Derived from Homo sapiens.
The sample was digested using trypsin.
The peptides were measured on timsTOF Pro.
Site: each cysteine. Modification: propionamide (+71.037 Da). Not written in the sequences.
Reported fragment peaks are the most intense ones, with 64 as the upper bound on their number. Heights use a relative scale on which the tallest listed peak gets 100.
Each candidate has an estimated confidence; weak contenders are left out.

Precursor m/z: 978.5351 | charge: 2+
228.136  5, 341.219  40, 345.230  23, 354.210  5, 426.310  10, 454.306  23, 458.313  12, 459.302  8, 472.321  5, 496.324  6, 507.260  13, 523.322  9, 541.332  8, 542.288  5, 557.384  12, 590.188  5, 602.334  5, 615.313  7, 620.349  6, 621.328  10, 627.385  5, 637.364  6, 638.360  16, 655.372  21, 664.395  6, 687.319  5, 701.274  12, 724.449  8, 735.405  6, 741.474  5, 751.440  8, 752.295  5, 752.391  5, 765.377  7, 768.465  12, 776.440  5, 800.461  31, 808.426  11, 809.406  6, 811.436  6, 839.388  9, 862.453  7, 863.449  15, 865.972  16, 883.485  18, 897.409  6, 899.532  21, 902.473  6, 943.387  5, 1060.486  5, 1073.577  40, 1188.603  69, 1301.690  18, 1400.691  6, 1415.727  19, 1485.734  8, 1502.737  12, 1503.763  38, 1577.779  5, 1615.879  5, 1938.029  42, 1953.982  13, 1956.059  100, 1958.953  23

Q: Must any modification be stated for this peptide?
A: No modification to report.

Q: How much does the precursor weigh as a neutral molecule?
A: The calculation (m/z − 1.00728) × 2 returns 1955.056 Da.

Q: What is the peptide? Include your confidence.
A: LNIISNLDCVNEVIGIR
Conf.: 0.99

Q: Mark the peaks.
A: b2 (228.136) | b3 (341.219) | y3 (345.230) | a4 (426.310) | b4 (454.306) | y4 (458.313) | b5-H2O (523.322) | b5 (541.332) | y5 (557.384) | a6 (627.385) | b6-H2O (637.364) | b6-NH3 (638.360) | b6 (655.372) | b7-NH3 (751.440) | b7 (768.465) | y7 (800.461) | y14++ (808.426) | b8 (883.485) | y8 (899.532) | y9 (1073.577) | y10 (1188.603) | y11 (1301.690) | y12 (1415.727) | y13-NH3 (1485.734) | y13 (1502.737) | y14 (1615.879) | parent (1956.059)

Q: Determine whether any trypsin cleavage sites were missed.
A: Zero.

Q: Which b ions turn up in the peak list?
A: b2, b3, b4, b5, b6, b7 and b8.